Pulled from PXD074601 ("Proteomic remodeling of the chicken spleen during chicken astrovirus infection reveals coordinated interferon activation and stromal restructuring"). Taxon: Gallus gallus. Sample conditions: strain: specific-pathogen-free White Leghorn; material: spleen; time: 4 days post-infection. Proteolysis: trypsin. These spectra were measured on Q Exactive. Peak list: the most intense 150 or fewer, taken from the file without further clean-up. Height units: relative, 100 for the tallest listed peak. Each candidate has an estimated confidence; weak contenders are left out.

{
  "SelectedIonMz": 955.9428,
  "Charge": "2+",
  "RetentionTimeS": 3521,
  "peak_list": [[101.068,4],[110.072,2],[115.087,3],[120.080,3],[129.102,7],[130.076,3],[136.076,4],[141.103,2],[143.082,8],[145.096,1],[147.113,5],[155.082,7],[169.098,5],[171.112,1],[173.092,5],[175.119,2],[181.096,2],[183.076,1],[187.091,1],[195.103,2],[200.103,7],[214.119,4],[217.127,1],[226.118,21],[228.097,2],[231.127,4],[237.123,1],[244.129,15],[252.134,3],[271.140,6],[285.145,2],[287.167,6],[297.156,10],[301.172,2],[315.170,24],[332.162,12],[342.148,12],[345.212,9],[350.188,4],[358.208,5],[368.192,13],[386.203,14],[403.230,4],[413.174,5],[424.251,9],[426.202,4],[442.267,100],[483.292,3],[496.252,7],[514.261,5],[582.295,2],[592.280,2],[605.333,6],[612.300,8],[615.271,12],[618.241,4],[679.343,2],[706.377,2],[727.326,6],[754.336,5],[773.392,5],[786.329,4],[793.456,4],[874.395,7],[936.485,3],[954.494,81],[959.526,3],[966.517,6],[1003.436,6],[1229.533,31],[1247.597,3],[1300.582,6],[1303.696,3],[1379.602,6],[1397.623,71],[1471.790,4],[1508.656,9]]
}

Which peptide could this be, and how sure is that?
1. ATAAAQPAPEEFDNSTYK (prob. 99%)

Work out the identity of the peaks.
AA-CO internal at 115.087, immonium F at 120.080, y1-H2O at 129.102, immonium Y at 136.076, PA-CO internal at 141.103, AA internal at 143.082, a2 at 145.096, y1 at 147.113, b2-H2O at 155.082, PA internal at 169.098, b2 at 173.092, AQ internal at 200.103, AAA internal at 214.119, b3-H2O at 226.118, b3 at 244.129, AAQ internal at 271.140, b4-H2O at 297.156, b4 at 315.170, a5 at 358.208, b5-H2O at 368.192, b5 at 386.203, b6-H2O at 496.252, b6 at 514.261, y5 at 612.300, y10++ at 615.271, PEEFD internal at 618.241, y6 at 727.326, y13-H2O++ at 754.336, y7 at 874.395, y8 at 1003.436, y10 at 1229.533, y12-H2O at 1379.602, y12 at 1397.623, y13-NH3 at 1508.656

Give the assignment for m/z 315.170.
m/z 315.170 represents b4, namely the first 4 residues (ATAA), charge 1+.

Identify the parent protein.
NADH:ubiquinone oxidoreductase subunit V3 (NDUFV3, A0A3Q3ARC5), residues 303 to 320; the same sequence is also encoded elsewhere (other genes: 1).

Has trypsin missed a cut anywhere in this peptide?
No site was missed.